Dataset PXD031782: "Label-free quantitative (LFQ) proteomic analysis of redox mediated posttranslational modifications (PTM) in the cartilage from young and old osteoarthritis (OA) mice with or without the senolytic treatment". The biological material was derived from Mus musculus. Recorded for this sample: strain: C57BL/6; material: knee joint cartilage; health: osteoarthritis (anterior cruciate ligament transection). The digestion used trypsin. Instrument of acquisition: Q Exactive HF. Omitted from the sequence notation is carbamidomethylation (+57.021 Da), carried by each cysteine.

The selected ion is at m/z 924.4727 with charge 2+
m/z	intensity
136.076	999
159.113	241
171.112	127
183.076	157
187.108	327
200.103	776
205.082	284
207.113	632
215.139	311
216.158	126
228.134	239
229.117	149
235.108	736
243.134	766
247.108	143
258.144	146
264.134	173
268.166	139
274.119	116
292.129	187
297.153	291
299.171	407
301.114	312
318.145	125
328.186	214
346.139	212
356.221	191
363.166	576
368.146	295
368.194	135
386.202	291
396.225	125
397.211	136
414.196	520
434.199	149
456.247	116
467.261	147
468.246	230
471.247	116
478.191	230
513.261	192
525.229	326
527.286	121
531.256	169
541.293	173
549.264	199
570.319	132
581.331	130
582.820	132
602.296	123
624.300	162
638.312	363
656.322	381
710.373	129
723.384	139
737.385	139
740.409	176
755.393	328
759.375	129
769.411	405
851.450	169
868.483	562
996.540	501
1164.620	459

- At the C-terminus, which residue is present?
  Aspartate (D).

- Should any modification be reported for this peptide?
  No modification to report.

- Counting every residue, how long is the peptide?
  It has 17 residues.

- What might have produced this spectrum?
  LEIGQDLVQVSVAQYAD, confident

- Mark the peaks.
  205.082 [y2], 368.146 [y3], 243.134 [b2], 356.221 [b3], 541.293 [b5], 656.322 [b6], 769.411 [b7], 868.483 [b8], 996.540 [b9], 478.191 [y4-H2O], 638.312 [b6-H2O], 851.450 [b8-NH3], 1164.620 [b11-H2O], 215.139 [a2], 258.144 [int SVA], 299.171 [int IGQ], 301.114 [int GQD], 328.186 [int DLV], 363.166 [int AQY], 386.202 [int SVAQ], 414.196 [int IGQD], 456.247 [int QDLV], 136.076 [immonium Y]

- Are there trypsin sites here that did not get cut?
  No, none.

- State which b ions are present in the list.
  b2, b3, b5, b6, b7, b8 and b9.